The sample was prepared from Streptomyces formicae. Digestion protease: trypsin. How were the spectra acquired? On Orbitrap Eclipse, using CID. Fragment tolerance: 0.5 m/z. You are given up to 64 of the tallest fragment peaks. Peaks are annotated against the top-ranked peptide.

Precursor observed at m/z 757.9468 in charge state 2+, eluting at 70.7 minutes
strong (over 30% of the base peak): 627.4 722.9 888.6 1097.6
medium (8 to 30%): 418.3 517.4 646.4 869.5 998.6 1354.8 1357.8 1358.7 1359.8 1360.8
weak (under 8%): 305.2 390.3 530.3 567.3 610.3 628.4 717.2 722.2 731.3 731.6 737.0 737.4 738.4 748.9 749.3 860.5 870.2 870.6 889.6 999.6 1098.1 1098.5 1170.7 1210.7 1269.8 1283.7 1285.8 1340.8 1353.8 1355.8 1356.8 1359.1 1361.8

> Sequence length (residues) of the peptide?
Number of residues: 12.

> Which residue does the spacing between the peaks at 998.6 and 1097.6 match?
With a residue mass of 99.1, valine (V) matches the gap of 99.0.

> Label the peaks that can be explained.
y7: 627.4
y9 +LE: 869.5
y10 +E: 998.6
y11 +V: 1097.6
b1 +[+304.2071]-I: 418.3
b2 +V: 517.4
b3 +E: 646.4
b5 +LE: 888.6
b9: 1170.7
b10 +V: 1269.8
b11 +A: 1340.8
y8-H2O: 738.4
a1: 390.3
precursor-H2O++: 748.9
b5 isotope: 889.6
y10 isotope: 999.6

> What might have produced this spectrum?
[+304.2071]-IVELEPGGAVAR
Confidence in the match: 0.99
Other contenders: nothing close

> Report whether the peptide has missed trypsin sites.
Missed cleavages: none.